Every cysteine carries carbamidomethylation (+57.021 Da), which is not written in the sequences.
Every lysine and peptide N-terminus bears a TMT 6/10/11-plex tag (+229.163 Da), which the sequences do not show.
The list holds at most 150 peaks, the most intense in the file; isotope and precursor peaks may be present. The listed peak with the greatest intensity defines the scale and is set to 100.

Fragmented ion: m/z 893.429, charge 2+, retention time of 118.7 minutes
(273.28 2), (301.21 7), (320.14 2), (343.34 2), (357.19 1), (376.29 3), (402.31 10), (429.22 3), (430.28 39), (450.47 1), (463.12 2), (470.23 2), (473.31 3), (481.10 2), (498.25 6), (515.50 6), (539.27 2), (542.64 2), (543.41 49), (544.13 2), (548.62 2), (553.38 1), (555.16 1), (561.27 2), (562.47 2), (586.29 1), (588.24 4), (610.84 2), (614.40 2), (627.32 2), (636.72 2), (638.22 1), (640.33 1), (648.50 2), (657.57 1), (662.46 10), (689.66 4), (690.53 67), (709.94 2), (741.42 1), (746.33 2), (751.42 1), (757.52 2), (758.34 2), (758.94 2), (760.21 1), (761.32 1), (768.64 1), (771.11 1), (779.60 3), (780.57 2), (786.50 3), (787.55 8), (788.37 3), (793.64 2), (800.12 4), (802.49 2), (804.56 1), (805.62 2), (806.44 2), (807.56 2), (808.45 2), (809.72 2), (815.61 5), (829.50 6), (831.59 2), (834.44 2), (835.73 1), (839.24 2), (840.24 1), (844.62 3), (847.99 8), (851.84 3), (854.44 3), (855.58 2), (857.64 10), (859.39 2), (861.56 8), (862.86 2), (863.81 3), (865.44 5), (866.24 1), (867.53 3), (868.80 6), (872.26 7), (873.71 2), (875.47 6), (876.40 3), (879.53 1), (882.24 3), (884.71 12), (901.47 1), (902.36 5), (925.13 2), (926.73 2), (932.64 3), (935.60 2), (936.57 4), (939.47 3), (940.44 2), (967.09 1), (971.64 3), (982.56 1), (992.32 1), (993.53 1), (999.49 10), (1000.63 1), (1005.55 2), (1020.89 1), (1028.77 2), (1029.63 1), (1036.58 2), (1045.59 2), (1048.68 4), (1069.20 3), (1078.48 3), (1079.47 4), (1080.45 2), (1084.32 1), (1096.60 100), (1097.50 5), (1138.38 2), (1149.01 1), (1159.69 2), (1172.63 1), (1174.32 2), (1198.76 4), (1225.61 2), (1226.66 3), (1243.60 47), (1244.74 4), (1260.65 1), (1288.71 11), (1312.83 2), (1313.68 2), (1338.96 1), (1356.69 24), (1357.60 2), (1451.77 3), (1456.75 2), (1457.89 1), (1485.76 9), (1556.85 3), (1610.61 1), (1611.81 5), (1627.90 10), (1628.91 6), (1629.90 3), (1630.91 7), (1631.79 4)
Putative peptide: AEIFPPSGMEYCR (99%)
Calculated mass: 1784.8429 Da
Explained intensity: 59%
Cleavages seen: 11 of 12
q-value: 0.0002
Protein match: Trafficking protein particle complex subunit 10 (TRAPPC10, P48553)
Residues: 1063-1075
Protein's organism: Homo sapiens
Precursor neutral mass: 1784.843 Da
Residues whose order the peaks leave open: G8-M9
What each peak is: y9 1096.60 | b4 690.53 | b3 543.41 | y10 1243.60 | b2 430.28 | y11 1356.69 | b10 1288.71 | a4 662.46 | a2 402.31 | y8 999.49 | y12 1485.76 | b5 787.55 | b1 301.21 | a3 515.50 | y3 498.25 | y9 iso1 1097.50 | b12 1611.81 | y7 902.36 | y10 iso1 1244.74 | y9-17 1079.47 | b5 iso1 788.37 | y9-18 1078.48 | y10-17 1226.66 | b11 1451.77 | b7 971.64 | b9 1159.69 | y4 627.32 | y11 iso1 1357.60 | y9-17 iso1 1080.45 | y8 iso1 1000.63

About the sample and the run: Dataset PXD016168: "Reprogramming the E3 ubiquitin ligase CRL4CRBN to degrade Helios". Derived from Homo sapiens. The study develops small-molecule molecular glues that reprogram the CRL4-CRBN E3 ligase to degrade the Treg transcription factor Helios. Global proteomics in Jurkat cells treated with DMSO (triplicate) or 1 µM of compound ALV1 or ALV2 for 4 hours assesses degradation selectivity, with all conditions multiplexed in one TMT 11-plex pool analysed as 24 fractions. Sample details: run type: fraction series; strain: Jurkat; material: cells; health: T-cell acute lymphoblastic leukemia cell line; time: 4 hours; tmt channels: vehicle (DMSO) x3, ALV1 1 µM, ALV2 1 µM; fraction: 20. Enzyme: trypsin. Instrument: Orbitrap Fusion Lumos; fragmentation: CID. Fragments were measured at unit resolution, so match them within 0.5 m/z.